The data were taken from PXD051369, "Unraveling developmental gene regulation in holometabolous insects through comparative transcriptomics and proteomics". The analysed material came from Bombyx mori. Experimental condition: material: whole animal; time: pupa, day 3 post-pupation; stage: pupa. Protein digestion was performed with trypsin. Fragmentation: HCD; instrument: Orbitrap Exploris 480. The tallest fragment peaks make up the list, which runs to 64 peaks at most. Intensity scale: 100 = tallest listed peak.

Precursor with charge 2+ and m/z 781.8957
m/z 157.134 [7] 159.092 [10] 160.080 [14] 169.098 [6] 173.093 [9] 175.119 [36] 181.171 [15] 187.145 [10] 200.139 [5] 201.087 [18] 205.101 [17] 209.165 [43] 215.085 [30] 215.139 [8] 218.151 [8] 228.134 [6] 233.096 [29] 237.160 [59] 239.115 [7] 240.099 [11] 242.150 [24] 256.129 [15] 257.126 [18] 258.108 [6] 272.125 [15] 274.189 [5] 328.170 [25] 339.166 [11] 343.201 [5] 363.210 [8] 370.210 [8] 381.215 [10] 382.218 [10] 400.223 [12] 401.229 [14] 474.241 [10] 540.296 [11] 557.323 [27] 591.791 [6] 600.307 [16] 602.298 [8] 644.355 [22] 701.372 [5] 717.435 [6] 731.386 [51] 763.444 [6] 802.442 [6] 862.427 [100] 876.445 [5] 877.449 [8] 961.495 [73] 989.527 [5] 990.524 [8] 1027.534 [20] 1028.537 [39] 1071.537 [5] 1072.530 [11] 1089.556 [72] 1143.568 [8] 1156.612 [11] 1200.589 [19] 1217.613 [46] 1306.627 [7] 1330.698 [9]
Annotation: 175.119 -> y1 +R, 274.189 -> y2 +V, 557.323 -> y4 +PW, 644.355 -> y5 +S, 731.386 -> y6 +S, 862.427 -> y7 +M, 961.495 -> y8 +V, 1089.556 -> y9 +Q, 1217.613 -> y10 +Q, 1330.698 -> y11 +I, 233.096 -> b2 +MT, 474.241 -> b4 +IQ, 602.298 -> b5 +Q, 701.372 -> b6 +V, 540.296 -> y4-NH3, 1071.537 -> y9-H2O, 1072.530 -> y9-NH3, 1200.589 -> y10-NH3, 600.307 -> y10-H2O++, 215.085 -> b2-H2O, 328.170 -> b3-H2O, 205.101 -> a2, 187.145 -> int(TI-CO), 200.139 -> int(QV-CO), 215.139 -> int(TI), 228.134 -> int(QV), 242.150 -> int(IQ), 257.126 -> int(QQ), 272.125 -> int(SSP), 343.201 -> int(TIQ), 370.210 -> int(IQQ), 159.092 -> imm. W
ID: MTIQQVMSSPWVR
Estimated confidence: 99%
Mods: none | Elemental formula: C68H111N19O19S2 | Monoisotopic mass: 1561.7745 Da | Precursor mass error: +1.5 ppm | Backbone bonds with an ion: 10 of 12 | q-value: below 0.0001 | Neutral mass: 1561.777 Da | Order not fixed by the main ion series: M1-T2, P10-W11